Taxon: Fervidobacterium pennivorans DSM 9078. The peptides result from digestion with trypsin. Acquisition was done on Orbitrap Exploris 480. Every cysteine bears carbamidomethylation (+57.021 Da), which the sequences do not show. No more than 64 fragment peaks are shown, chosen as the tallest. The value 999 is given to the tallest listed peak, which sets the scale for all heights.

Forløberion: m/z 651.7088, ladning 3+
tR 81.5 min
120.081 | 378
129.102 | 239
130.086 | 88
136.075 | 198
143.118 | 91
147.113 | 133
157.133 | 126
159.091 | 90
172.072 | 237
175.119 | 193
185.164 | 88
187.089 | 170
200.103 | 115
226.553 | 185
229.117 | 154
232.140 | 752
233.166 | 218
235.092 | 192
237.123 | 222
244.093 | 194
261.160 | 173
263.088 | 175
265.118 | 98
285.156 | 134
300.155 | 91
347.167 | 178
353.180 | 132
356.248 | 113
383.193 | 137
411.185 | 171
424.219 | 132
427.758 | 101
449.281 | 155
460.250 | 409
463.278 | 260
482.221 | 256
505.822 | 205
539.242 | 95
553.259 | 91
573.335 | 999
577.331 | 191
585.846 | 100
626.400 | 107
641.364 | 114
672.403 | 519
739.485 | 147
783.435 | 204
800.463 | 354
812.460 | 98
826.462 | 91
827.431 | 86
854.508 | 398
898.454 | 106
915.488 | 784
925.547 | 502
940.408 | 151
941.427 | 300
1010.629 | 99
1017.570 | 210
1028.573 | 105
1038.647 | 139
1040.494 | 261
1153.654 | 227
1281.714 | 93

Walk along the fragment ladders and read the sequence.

The precursor sits at m/z 651.7088 with charge 3+, so the neutral mass is 1952.105 Da.

y series read C-terminus first; origin at water plus a proton (19.018):
y1 175.119: +156.101 = R
y2 232.140: +57.021 = G
y3 347.167: +115.027 = D
y4 460.250: +113.083 = L/I
y5 573.335: +113.085 = L/I
y6 672.403: +99.068 = V
y7 800.463: +128.060 = Q
y8 915.488: +115.025 = D
y9 1028.573: +113.085 = L/I
Gap between the last y ion and the whole peptide (MH+): 924.54 = unidentified residues

Take a proton (1.007) as the start and read the b series from the N-terminus:
b? 626.400: +625.393 = unidentified residues
b? 739.485: +113.085 = L/I
b? 854.508: +115.023 = D
b? 925.547: +71.039 = A
b? 1153.654: +228.107 = possibly D + L/I, or E + V, or M + P
b? 1281.714: +128.060 = Q

These singly charged ions give only part of the sequence: [625.393 Da]LDALDQVLLDGR. L = Leu or Ile.

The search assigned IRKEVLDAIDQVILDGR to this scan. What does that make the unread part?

- IRKEV: calculated 625.391, observed 625.393
Whole peptide: calculated 1952.105 Da, measured 1952.105.

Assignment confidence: very high
Annotated peaks: y1 (175.12) | int. EV (229.12) | y2 (232.14) | int. DQ (244.09) | int. LDA (300.16) | y3 (347.17) | b7 2+ (427.76) | y4 (460.25) | b8 2+ (463.28) | y5 (573.34) | b10 2+ (577.33) | b5 (626.40) | b11 2+ (641.36) | y6 (672.40) | b6 (739.49) | y7-NH3 (783.44) | y7 (800.46) | b7 (854.51) | y8-NH3 (898.45) | y8 (915.49) | b8 (925.55) | y9 (1028.57) | b10 (1153.65) | b11 (1281.71)